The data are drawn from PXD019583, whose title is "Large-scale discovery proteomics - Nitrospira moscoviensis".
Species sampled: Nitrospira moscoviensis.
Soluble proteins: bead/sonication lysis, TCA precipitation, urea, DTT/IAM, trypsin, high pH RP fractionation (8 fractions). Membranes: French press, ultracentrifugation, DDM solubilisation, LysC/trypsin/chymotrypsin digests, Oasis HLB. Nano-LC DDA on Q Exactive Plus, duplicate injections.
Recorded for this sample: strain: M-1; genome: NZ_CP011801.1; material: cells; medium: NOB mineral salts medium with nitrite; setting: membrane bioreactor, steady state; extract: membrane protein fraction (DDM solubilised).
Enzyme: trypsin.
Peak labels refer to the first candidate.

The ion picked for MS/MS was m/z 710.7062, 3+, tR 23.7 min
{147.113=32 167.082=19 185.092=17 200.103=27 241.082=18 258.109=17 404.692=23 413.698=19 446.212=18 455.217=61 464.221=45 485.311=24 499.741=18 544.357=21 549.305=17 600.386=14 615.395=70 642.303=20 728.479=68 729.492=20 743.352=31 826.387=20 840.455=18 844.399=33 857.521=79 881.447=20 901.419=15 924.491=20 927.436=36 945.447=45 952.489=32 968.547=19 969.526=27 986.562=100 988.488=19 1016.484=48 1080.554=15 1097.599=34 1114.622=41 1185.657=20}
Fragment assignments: 147.113 -> y1 +K, 544.357 -> y4 +RLQ, 615.395 -> y5 +A, 728.479 -> y6 +I, 857.521 -> y7 +E, 986.562 -> y8 +E, 1114.622 -> y9 +Q, 1185.657 -> y10 +A, 642.303 -> b6, 743.352 -> b7 +T, 844.399 -> b8 +T, 945.447 -> b9 +T, 1016.484 -> b10 +A, 968.547 -> y8-H2O, 1097.599 -> y9-NH3, 549.305 -> y9-NH3++, 826.387 -> b8-H2O, 413.698 -> b8-H2O++, 881.447 -> b9-CH4SO, 927.436 -> b9-H2O, 464.221 -> b9-H2O++, 952.489 -> b10-CH4SO, 499.741 -> b10-H2O++, 988.488 -> a10, 200.103 -> int. AQ, 258.109 -> int. QE
Top candidate: [-17.0265]-QRLM[+15.9949]GGTTTAQEEIARLQK
Probability correct: 0.99
Elemental formula: C88H152N28O31S
Mass error: +3.2 ppm
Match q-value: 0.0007
Protein match: OmpA-like domain-containing protein (NITMOv2_2507, A0A0K2GD97)
Position in protein: 202-220
Observed mass: 2129.097 Da
Order not fixed by the main ion series: Q1-G6, R16-Q18